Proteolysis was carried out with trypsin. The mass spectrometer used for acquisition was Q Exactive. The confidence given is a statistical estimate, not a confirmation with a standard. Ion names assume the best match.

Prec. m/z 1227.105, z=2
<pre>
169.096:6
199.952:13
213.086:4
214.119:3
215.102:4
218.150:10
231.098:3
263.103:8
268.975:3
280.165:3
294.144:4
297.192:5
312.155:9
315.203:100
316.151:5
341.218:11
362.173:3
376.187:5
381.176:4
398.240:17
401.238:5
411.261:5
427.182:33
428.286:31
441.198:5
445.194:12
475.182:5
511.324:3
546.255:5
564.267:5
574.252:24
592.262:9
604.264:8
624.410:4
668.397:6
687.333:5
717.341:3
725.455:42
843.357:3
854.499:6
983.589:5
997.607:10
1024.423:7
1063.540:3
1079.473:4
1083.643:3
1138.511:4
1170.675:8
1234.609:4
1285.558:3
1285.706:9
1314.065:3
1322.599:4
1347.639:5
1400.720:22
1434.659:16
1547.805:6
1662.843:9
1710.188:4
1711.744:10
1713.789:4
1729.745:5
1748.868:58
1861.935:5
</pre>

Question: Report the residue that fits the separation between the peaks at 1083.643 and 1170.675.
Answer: With a residue mass of 87.032, serine (S) matches the gap of 87.032.

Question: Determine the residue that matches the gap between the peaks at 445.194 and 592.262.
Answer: The spacing of 147.068 matches phenylalanine (F), whose residue mass is 147.068.

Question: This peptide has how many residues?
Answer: 22 residues.

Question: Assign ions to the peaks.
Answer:
  315.203 y3
  1748.868 y16
  725.455 y7
  427.182 b4-H2O
  428.286 y4
  574.252 b5-H2O
  1400.720 y13
  445.194 b4
  1711.744 b15-NH3
  218.150 y2
  1285.706 y12
  592.262 b5
  312.155 b3-H2O
  263.103 internal DF
  1170.675 y11
  854.499 y8
  169.096 internal PA
  1547.805 y14
  297.192 y3-H2O
  564.267 a5
  316.151 internal TVD
  376.187 internal DFI
  687.333 b6-H2O
  411.261 y4-NH3
  213.086 b2-H2O
  215.102 internal VD
  1083.643 y10
  362.173 internal VDF
  231.098 b2

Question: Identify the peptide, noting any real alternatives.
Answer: ETVDFISNFDDSTKEPTVLPAK - confident, 99%

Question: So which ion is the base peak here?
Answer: The peak at m/z 315.203 is the ion y3, which here means the last 3 residues (PAK), charge 1+.

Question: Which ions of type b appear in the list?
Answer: b2, b4 and b5.

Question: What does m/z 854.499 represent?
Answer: It is y8 at m/z 854.499: the last 8 residues (EPTVLPAK), charge 1+.

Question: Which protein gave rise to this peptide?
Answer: DNA gyrase subunit A (gyrA, A0A0B7GWI4, Treponema phagedenis), residues 145 to 166.